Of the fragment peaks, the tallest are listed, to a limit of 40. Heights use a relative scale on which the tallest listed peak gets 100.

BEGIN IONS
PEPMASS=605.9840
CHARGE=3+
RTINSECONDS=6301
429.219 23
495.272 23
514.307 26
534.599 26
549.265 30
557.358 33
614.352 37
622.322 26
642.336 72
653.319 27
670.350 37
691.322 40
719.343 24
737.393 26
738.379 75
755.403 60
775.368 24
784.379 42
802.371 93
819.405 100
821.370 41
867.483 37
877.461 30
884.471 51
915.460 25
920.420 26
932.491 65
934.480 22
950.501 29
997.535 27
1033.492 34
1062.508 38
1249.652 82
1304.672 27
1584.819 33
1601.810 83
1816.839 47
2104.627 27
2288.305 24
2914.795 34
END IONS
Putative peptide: TLQGLEIELQS(-h2o)QLSM(ox)K, 0.20 / TIQGLEIELQS(-h2o)QLSM(ox)K, 0.20
Neutral mass: 1814.930 Da
Assigned peaks under the best match: 622.322 = y5 | 819.405 = y7 | 932.491 = y8 | 737.393 = y13++ | 1601.810 = y14 | 642.336 = b6 | 884.471 = b8 | 755.403 = y7-CH4SO | 802.371 = y7-NH3 | 915.460 = y8-NH3 | 997.535 = y9-CH4SO | 1584.819 = y14-NH3 | 1304.672 = b12-H2O | 614.352 = a6

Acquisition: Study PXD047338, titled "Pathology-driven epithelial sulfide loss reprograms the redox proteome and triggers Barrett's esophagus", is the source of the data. Source organism: Homo sapiens. Experimental condition: material: esophageal biopsy. Protein digestion was performed with trypsin. Acquired on timsTOF Pro 2.